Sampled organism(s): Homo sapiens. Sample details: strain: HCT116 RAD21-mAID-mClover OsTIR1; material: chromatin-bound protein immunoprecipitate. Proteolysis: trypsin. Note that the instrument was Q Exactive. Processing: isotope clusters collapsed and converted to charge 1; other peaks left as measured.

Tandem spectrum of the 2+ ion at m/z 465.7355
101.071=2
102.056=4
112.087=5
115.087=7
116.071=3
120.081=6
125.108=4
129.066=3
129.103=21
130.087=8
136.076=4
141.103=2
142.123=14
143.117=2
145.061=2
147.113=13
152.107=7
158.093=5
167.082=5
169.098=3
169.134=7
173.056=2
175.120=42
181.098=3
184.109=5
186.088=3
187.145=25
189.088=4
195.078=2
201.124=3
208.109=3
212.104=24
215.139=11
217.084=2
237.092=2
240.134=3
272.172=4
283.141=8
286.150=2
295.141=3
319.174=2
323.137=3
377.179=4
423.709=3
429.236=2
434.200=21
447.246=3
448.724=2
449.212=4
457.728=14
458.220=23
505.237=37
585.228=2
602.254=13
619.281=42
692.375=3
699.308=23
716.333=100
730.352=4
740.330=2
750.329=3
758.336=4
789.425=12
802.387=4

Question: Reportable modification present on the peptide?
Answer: None to report.

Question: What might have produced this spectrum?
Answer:
- LTPNAGSDR (secure)

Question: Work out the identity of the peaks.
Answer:
internal AG-CO 101.071
immonium R-NH3 112.087
internal AG 129.066
internal GS 145.061
y1-NH3 158.093
y1 175.120
internal PN-CO 184.109
internal NA 186.088
a2 187.145
internal PN 212.104
b2 215.139
internal PNA 283.141
y3 377.179
y4 434.200
y5 505.237
y6-NH3 602.254
y6 619.281
y7-NH3 699.308
y7 716.333

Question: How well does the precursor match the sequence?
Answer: Expected m/z 465.7356; deviation -0.2 ppm.